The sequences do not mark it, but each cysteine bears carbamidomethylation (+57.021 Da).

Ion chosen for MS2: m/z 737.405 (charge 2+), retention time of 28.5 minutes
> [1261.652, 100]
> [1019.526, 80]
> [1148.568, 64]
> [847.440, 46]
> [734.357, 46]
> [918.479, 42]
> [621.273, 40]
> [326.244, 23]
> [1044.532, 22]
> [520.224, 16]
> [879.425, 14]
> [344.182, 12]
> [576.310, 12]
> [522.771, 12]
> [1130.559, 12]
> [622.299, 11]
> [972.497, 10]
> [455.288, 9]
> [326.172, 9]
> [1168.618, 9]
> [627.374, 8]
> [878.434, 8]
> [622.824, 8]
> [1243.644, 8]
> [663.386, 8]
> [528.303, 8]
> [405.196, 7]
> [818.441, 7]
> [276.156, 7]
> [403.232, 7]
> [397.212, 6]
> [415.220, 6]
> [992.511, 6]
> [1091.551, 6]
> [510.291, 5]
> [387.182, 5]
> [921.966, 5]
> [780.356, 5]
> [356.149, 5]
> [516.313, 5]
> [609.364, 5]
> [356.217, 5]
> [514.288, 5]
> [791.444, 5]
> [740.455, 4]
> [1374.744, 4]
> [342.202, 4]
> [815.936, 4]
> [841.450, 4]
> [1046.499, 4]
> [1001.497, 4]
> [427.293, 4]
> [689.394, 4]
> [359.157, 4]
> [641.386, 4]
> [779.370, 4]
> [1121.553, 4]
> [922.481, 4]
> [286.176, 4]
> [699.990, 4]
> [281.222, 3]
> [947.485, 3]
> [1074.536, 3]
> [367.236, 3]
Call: VILETALLTDEEK - 0.99
Chemical formula: C65H112N14O24 | Monoisotopic mass: 1472.7974 Da | Intensity explained: 69% | Bonds covered: 11 of 12 | Species: Myxococcus xanthus
Fragment matches: 276.156 -> y2; 286.176 -> TAL internal; 326.172 -> LET-H2O internal; 326.244 -> b3; 344.182 -> LET internal; 356.217 -> ILE internal; 405.196 -> y3; 415.220 -> y7-H2O++; 427.293 -> a4; 455.288 -> b4; 520.224 -> y4; 609.364 -> b6-H2O; 621.273 -> y5; 627.374 -> b6; 734.357 -> y6; 740.455 -> b7; 847.440 -> y7; 918.479 -> y8; 1019.526 -> y9; 1130.559 -> y10-H2O; 1148.568 -> y10; 1243.644 -> y11-H2O; 1261.652 -> y11; 1374.744 -> y12
Probable second peptide in the scan: TFLITHQMPVPEELGSGTVR/3 at m/z 738.05, with 576.310 -> y6; 689.394 -> y7; 818.441 -> y8; 947.485 -> y9; 972.497 -> b8; 1044.532 -> y10; 1168.618 -> b10

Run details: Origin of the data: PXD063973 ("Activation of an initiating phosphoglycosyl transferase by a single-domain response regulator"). The sample was taken from Myxococcus xanthus DK 1622. Peptides were produced with trypsin as the protease. Acquisition: HCD on Orbitrap Exploris 480.